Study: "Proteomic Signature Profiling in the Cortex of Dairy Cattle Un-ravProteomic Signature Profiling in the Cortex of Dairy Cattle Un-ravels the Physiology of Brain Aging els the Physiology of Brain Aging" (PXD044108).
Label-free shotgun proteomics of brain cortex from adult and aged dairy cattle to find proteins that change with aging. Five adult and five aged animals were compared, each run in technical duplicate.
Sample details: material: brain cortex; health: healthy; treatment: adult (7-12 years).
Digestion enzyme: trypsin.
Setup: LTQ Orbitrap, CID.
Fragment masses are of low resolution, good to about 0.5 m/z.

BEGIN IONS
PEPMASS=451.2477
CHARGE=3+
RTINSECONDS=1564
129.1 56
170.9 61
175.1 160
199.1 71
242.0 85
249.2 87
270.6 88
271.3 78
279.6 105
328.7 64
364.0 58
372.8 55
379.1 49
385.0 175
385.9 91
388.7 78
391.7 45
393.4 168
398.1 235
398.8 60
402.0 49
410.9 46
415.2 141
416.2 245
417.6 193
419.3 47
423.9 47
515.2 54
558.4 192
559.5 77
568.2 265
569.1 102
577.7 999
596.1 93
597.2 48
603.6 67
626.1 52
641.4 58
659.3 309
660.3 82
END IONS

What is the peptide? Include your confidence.
TPPKSPGEPAKDK, probability 0.98

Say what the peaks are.
129.1  y1-H2O
199.1  b2
279.6  y5^2
372.8  y7^2
398.1  b8^2
558.4  y5
559.5  y5 isotope
577.7  y11^2
603.6  b12^2

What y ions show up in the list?
y5, y7 and y11.

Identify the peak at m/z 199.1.
The peak at m/z 199.1 is b2: the first 2 residues (TP), charge 1+.